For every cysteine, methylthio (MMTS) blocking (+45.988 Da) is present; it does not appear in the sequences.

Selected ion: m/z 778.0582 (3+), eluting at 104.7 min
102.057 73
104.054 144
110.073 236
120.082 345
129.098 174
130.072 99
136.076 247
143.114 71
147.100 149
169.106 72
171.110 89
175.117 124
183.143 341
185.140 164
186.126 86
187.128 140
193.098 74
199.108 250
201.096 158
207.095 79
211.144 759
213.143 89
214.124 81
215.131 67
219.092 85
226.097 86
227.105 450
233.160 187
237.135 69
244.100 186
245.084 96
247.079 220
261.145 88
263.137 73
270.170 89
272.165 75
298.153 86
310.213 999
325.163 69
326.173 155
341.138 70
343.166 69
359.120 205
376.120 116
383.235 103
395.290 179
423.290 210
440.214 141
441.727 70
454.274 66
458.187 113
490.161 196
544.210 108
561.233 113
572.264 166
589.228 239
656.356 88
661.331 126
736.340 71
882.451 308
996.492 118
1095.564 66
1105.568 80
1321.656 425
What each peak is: 383.24 y3 +HVK, 454.27 y4 +A, 656.36 y6 +AM, 882.45 y8 +PE, 441.73 y8(2+), 996.49 y9 +N, 1095.56 y10 +V, 1321.66 y12 +PE, 661.33 y12(2+), 247.08 b2 +MD, 376.12 b3 +E, 490.16 b4 +N, 589.23 b5 +V, 561.23 a5, 310.21 int VPL, 326.17 int PEV, 359.12 int DEN, 440.21 int ENVP, 458.19 int DENV, 102.06 imm E, 104.05 imm M, 110.07 imm H
Possible sequences: {"MDENVPLVIPEVNPEAMAHVK": 0.99}
PTMs: none
Molecular formula: C102H166N26O32S2
Theoretical neutral mass: 2331.1603 Da
Explained intensity: 41%
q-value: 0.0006
Residues whose order the peaks leave open: M1-D2, P6-I9, P10-E11, P14-E15, A16-M17, H19-K21

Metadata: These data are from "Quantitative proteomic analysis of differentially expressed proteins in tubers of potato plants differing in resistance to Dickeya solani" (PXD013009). Derived from Solanum tuberosum. Experimental condition: material: tuber tissue. Digestion: trypsin. For these measurements the instrument was Q Exactive.